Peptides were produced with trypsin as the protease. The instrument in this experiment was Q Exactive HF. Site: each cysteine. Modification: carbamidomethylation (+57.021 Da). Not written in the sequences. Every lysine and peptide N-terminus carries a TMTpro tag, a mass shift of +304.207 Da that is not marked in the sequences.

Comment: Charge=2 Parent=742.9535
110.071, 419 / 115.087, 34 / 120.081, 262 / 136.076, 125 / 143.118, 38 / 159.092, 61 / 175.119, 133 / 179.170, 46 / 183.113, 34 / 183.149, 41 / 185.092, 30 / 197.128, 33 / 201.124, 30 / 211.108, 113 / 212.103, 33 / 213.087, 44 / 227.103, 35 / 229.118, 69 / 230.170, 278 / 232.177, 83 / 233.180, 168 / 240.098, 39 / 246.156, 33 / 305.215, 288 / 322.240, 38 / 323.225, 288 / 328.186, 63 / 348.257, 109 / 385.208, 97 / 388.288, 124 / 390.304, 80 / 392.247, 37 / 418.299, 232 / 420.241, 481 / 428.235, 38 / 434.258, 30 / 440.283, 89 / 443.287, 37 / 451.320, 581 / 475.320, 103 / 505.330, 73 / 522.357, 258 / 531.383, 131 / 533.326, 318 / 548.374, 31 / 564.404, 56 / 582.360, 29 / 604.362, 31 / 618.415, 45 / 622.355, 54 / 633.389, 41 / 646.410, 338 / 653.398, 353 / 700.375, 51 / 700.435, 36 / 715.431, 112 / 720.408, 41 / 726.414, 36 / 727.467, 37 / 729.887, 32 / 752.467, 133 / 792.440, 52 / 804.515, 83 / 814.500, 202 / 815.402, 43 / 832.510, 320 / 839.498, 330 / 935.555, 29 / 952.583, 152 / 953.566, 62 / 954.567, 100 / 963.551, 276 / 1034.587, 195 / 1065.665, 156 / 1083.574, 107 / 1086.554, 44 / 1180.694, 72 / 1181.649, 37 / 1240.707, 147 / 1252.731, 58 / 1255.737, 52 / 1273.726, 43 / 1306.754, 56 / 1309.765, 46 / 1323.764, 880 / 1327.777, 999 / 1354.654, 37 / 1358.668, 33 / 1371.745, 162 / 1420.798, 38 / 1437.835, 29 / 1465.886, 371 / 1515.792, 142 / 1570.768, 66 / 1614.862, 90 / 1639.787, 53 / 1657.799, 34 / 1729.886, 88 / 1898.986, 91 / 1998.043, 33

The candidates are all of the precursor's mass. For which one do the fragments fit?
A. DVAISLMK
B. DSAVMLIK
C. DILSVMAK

C

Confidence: near certain, 99%
Explained peaks:
ion	m/z
cleaved tag	305.215
a1	392.247
b1	420.241
y1	451.320
a2	505.330
y2	522.357
b2	533.326
a3	618.415
b3	646.410
y3	653.398
b4-H2O	715.431
y4	752.467
a5	804.515
b5-H2O	814.500
b5	832.510
y5	839.498
y6-NH3	935.555
y6	952.583
b6	963.551
b7	1034.587
y7	1065.665